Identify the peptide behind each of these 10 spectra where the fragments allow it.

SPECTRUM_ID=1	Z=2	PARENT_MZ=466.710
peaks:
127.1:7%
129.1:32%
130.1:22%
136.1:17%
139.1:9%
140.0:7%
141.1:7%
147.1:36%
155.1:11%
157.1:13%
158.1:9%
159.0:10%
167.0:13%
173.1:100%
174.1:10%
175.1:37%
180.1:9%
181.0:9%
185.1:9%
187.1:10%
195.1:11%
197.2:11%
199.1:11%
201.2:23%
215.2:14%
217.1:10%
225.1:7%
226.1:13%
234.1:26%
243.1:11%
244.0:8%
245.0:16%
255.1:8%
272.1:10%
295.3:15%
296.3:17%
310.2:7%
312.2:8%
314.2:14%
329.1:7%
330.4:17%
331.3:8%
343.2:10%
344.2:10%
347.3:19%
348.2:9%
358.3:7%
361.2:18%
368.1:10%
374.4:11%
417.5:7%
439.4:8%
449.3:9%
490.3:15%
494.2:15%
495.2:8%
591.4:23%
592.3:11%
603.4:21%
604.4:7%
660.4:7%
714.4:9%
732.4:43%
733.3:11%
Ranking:
  SSS(+79.97)PFLSK (probable, 90%)
  SS(+79.97)SPFLSK (outside chance, 5%)
Positional isomers that this scan does not fully resolve.
Matched intensity: 28%
Protein's organism: Mus musculus
Precursor neutral mass: 931.405 Da
Residues the ladder does not order: S7-K8
Assignments under the best match: 129.1 y1-H2O | 147.1 y1 or a2 | 157.1 b2-H2O | 175.1 b2 | 217.1 y2-NH3 | 234.1 y2 | 296.3 y5²⁺ | 314.2 a3 | 347.3 y3 | 494.2 y4 | 591.4 y5 | 592.3 y5 iso1 | 660.4 y6-H3PO4

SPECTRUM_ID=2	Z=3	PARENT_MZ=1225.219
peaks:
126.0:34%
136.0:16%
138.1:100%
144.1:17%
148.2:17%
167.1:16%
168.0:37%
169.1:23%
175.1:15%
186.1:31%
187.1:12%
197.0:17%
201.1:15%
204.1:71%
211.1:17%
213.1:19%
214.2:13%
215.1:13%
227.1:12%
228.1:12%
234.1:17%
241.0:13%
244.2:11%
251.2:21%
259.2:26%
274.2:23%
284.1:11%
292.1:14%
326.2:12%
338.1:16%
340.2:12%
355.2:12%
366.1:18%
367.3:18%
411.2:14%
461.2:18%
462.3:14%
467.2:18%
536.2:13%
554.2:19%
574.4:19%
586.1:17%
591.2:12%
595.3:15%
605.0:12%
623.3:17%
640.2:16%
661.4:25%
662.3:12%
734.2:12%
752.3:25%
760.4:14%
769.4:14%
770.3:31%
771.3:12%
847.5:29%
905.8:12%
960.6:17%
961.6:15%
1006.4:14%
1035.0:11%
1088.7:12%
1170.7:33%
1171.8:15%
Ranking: no confident match
Precursor neutral mass: 3672.635 Da

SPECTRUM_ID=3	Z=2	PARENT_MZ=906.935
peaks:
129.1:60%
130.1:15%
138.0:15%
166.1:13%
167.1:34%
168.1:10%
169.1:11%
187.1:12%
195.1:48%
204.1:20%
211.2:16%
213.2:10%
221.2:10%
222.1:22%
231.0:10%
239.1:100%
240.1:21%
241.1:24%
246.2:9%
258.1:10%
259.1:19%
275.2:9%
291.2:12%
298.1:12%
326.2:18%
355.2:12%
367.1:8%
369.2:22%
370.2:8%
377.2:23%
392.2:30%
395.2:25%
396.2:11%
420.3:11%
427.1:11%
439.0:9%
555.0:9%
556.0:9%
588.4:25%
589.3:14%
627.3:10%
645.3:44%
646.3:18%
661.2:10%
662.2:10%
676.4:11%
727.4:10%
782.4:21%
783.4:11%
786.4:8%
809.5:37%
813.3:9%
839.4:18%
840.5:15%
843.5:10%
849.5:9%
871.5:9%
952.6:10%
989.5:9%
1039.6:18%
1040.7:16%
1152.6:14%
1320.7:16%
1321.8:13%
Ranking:
  THSS(+79.97)PALSLGHGPVTGSK (probable, 95%)
Matched intensity: 47%
Protein's organism: Mus musculus
Precursor neutral mass: 1811.855 Da
Residues the ladder does not order: T1-H2, P5-A6, P13-V14, G16-K18
Assignments: 129.1 y1-H2O | 211.2 a2 | 221.2 b2-H2O | 239.1 b2 | 291.2 y3 | 298.1 a3 | 326.2 b3 | 392.2 y4 | 395.2 b4-H3PO4 | 420.3 y9²⁺ | 588.4 y6 | 645.3 y7 | 646.3 y7 iso1 | 661.2 b6 | 676.4 b7-H3PO4 | 782.4 y8 | 783.4 y8 iso1 | 839.4 y9 | 952.6 y10 | 1039.6 y11 | 1152.6 y12 | 1320.7 y14 | 1321.8 y14 iso1

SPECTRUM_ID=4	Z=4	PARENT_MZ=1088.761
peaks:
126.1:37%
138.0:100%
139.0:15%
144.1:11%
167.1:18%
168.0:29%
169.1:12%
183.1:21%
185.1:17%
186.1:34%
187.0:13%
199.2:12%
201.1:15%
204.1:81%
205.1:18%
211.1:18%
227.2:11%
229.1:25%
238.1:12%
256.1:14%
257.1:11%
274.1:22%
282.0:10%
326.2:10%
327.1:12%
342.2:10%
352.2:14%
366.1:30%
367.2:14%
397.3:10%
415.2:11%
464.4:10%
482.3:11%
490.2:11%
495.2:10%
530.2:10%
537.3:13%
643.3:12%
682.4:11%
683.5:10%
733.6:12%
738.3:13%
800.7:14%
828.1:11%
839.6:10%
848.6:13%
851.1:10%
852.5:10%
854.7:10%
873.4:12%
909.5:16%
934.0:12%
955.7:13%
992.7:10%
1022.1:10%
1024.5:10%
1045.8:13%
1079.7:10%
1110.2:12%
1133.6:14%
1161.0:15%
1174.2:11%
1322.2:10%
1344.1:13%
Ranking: unidentified
Precursor neutral mass: 4351.015 Da

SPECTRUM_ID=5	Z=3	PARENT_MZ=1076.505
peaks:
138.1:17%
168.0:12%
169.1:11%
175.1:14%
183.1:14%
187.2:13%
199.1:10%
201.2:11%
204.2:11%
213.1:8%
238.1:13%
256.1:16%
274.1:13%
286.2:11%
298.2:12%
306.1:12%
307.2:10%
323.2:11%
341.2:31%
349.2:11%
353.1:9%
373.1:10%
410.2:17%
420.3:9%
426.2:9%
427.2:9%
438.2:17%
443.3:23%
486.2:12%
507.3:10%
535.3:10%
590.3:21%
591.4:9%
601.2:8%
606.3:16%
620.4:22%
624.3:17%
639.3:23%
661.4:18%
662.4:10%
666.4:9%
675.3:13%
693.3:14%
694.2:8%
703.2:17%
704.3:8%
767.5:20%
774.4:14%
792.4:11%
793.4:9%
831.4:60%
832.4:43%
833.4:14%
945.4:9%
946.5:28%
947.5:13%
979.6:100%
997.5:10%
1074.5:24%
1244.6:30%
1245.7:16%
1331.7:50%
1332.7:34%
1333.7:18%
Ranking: no peptide assigned
Precursor neutral mass: 3226.493 Da

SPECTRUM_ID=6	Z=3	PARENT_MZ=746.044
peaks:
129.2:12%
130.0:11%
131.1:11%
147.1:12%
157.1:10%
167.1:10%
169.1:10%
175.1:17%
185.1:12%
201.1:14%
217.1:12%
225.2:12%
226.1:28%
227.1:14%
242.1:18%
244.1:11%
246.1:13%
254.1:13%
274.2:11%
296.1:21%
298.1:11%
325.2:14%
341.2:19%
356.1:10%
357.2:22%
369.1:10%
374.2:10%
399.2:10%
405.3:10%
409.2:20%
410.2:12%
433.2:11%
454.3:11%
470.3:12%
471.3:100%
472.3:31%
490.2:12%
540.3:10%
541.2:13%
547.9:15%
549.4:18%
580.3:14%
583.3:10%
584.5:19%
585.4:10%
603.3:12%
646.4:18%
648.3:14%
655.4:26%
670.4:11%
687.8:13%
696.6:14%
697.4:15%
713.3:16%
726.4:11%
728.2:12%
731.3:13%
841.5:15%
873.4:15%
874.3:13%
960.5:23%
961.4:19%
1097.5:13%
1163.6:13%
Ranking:
  IQDTGDTILSS(+79.97)PSSVALPQVK (favoured, 75%)
  IQDTGDTILS(+79.97)SPSSVALPQVK (outside chance, 10%)
  IQDTGDTILSSPS(+79.97)SVALPQVK (outside chance, 10%)
Positional isomers that this scan does not fully resolve.
Protein's organism: Mus musculus
Precursor neutral mass: 2235.110 Da
Assignments under the best match: 147.1 y1 | 225.2 b2-NH3 | 242.1 b2 | 246.1 y2 | 357.2 b3 | 374.2 y3 | 471.3 y4 | 472.3 y4 iso1 | 547.9 y11-H3PO4²⁺ | 584.5 y5 | 655.4 y6 | 731.3 b7 | 841.5 y8

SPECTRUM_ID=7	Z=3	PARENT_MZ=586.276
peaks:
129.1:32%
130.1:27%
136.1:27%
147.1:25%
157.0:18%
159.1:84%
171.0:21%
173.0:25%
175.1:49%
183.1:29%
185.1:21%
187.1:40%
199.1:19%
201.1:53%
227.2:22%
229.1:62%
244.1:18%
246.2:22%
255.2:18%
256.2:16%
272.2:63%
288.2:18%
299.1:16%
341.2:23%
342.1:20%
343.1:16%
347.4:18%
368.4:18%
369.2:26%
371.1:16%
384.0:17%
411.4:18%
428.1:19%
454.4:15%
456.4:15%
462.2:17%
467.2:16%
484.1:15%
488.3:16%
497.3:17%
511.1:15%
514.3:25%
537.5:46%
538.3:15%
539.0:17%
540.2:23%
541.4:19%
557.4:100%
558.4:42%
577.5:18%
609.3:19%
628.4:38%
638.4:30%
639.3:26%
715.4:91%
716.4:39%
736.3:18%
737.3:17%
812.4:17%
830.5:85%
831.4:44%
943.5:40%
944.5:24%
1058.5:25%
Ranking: not identified
Precursor neutral mass: 1755.806 Da

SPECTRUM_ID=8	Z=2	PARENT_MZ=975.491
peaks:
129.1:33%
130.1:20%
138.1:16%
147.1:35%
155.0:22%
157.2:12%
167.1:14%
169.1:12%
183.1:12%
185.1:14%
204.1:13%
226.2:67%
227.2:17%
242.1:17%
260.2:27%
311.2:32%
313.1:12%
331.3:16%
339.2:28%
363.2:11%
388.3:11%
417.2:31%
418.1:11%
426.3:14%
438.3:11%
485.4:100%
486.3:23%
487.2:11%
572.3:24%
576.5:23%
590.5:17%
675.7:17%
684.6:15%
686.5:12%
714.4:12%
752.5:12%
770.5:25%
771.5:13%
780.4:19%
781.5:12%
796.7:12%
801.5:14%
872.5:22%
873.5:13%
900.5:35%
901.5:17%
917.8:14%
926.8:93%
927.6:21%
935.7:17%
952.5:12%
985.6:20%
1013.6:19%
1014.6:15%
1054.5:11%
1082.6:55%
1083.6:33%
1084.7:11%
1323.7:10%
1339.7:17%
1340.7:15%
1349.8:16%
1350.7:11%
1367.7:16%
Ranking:
  MERPSISVIS(+79.97)PTSPGALK (probable, 95%)
Matched intensity: 60%
Protein's organism: Mus musculus
Precursor neutral mass: 1948.967 Da
Residues the ladder does not order: M1-R3, P4-S5, P11-T12
Assignments: 129.1 y1-H2O | 147.1 y1 | 242.1 y2-H2O | 260.2 y2 | 331.3 y3 | 388.3 y4 | 417.2 b3 | 418.1 b3 iso1 | 485.4 y5 | 486.3 y5 iso1 | 572.3 y6 | 590.5 b11-H3PO4²⁺ | 675.7 y13²⁺ | 684.6 b13-H3PO4²⁺ | 714.4 b6 | 752.5 y8-H2O | 770.5 y8 | 771.5 y8 iso1 | 801.5 b7 | 872.5 a8 | 900.5 b8 | 901.5 b8 iso1 | 926.8 p-H3PO4²⁺ | 952.5 y10-H3PO4 | 985.6 a9 | 1013.6 b9 | 1014.6 b9 iso1 | 1082.6 b10-H3PO4 | 1083.6 b10-H3PO4 iso1 | 1349.8 y13 | 1350.7 y13 iso1 | 1367.7 b13-H3PO4

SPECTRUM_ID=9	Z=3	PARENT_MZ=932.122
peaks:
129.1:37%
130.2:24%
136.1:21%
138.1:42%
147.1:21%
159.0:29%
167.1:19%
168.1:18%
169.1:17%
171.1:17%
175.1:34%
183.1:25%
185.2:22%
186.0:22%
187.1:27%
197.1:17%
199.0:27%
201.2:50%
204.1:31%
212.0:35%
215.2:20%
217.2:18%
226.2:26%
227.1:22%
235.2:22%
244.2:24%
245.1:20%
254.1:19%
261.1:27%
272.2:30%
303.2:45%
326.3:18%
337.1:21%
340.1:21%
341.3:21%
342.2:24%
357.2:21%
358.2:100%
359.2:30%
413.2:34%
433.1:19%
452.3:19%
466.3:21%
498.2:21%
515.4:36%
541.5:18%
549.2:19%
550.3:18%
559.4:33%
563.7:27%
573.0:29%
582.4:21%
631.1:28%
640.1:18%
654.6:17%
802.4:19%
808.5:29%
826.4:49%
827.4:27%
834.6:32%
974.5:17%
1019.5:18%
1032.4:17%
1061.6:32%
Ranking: unidentified
Precursor neutral mass: 2793.344 Da

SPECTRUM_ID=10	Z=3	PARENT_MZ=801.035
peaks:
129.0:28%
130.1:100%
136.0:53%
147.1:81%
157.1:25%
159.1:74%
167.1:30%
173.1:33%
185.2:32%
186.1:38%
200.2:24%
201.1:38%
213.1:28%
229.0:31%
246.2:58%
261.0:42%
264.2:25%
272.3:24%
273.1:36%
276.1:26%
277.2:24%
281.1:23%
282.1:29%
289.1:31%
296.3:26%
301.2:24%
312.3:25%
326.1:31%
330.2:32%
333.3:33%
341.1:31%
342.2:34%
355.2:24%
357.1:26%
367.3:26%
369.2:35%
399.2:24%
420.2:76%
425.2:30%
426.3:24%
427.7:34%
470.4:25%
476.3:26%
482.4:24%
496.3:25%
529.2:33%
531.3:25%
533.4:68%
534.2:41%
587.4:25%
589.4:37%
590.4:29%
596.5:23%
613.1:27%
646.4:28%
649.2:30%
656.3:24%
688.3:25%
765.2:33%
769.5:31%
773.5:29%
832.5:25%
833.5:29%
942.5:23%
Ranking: unknown
Precursor neutral mass: 2400.083 Da

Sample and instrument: Sample species: Mus musculus. Instrument | Orbitrap Fusion Lumos. MS2 resolution: low (0.5 m/z tolerance).